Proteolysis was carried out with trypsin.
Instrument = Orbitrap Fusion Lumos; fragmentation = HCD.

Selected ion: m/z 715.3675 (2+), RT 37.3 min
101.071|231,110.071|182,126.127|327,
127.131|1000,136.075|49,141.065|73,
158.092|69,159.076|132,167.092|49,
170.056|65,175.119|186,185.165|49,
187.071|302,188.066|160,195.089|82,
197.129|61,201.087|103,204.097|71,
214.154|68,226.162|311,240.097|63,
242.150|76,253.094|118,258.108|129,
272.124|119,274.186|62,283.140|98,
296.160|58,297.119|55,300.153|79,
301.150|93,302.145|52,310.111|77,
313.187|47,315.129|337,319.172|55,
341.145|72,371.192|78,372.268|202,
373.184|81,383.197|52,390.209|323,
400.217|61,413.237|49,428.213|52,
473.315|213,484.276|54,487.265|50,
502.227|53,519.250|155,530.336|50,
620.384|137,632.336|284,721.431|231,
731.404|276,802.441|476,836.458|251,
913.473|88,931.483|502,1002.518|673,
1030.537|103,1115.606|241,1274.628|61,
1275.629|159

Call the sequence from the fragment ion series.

Neutral precursor mass: 1428.720 Da, from m/z 715.3675 at charge 2+.

The y series is read from the C-terminus and starts from water plus a proton (19.018):
y1 175.119: +156.101 = R
y3 319.172: +144.053 = a gap that may be G + S (this step gives no order)
y4 390.209: +71.037 = A
y5 519.250: +129.041 = E
y6 632.336: +113.086 = L/I
y7 731.404: +99.068 = V
y8 802.441: +71.037 = A
y9 931.483: +129.042 = E
y10 1002.518: +71.035 = A
y11 1115.606: +113.088 = L/I
Remainder from the last y ion to MH+: 314.12 = a gap that may be Q + W (this step gives no order)

b-ion series, N-terminus onward, starting at 1.007 (a proton):
b(n) 187.071: +186.064 = a gap that may be W, or A + D, or E + G (this step gives no order)
b(n) 315.129: +128.058 = Q
b(n) 428.213: +113.084 = L/I

Together the steps give [186.064]QLAEAVLEA[144.053]R, with each open stretch written as its mass. Each L may be isoleucine.

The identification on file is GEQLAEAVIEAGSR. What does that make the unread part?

186.064 = GE (calculated 186.064)
144.053 = GS (calculated 144.053)
The peptide's calculated mass is 1428.721 Da.

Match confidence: 0.99
Interpreted peaks:
| m/z | ion |
|---|---|
| 101.071 | imm(Q) |
| 158.092 | y1-17 |
| 159.076 | a2 |
| 175.119 | y1 |
| 187.071 | b2 |
| 201.087 | int. AE |
| 214.154 | int. QL-28 |
| 240.097 | int. EQ-18 |
| 242.150 | int. QL |
| 258.108 | int. EQ |
| 272.124 | int. AEA |
| 297.119 | b3-18 |
| 300.153 | int. EAV |
| 302.145 | y3-17 |
| 313.187 | int. QLA |
| 315.129 | b3 |
| 319.172 | y3 |
| 371.192 | int. EQL |
| 373.184 | y4-17 |
| 390.209 | y4 |
| 400.217 | a4 |
| 413.237 | int. EAVI |
| 428.213 | b4 |
| 502.227 | y5-17 |
| 519.250 | y5 |
| 632.336 | y6 |
| 731.404 | y7 |
| 802.441 | y8 |
| 913.473 | y9-18 |
| 931.483 | y9 |
| 1002.518 | y10 |
| 1115.606 | y11 |